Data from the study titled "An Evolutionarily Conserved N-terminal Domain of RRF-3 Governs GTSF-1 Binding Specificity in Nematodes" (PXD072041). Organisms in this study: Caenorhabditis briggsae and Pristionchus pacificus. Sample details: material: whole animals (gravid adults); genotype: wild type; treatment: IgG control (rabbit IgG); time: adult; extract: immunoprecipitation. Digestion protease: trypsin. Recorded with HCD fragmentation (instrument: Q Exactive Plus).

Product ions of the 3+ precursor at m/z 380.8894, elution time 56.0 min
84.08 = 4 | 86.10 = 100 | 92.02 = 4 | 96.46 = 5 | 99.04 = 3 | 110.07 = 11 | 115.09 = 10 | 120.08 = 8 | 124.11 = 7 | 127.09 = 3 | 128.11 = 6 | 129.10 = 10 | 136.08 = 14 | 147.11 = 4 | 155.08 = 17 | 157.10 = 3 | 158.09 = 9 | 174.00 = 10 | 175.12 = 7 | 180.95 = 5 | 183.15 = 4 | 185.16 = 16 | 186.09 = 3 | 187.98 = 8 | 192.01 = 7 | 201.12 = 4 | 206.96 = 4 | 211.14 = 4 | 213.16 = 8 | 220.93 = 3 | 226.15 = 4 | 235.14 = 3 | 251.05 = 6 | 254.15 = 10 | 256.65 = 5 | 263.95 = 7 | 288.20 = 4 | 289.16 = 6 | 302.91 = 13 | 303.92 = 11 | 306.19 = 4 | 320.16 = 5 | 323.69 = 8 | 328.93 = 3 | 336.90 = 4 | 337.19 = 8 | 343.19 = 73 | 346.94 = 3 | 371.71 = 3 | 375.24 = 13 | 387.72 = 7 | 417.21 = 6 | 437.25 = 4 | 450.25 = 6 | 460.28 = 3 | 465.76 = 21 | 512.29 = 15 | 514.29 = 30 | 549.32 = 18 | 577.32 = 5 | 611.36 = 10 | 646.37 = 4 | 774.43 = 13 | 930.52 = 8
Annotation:
Imm-L/I	86.10
Imm-H	110.07
PG-CO internal	127.09
GV-CO internal	129.10
Imm-Y	136.08
PG internal	155.08
GV internal	157.10
y1-NH3	158.09
y1	175.12
a2	183.15
SL internal	201.12
b2	211.14
PGV internal	254.15
y4 2+	256.65
y2	288.20
y5 2+	306.19
GVY internal	320.16
y9 3+	343.19
y3	375.24
y6 2+	387.72
PGVY internal	417.21
y7 2+	437.25
y8 2+	465.76
y4	512.29
y9 2+	514.29
y5	611.36
y6	774.43
y8	930.52
Match: IPGVYVHSLR [99%]
Mods: none
Formula: C53H85N15O13
Calculated monoisotopic mass: 1139.6451 Da
Error: +1.1 ppm
Intensity explained: 64%
Protein: Palmitoyl-protein thioesterase 1 (WBGene00118717, A0A2A6CG74)
Position in protein: 1269-1278
Protein's organism: Pristionchus pacificus
Observed mass: 1139.646 Da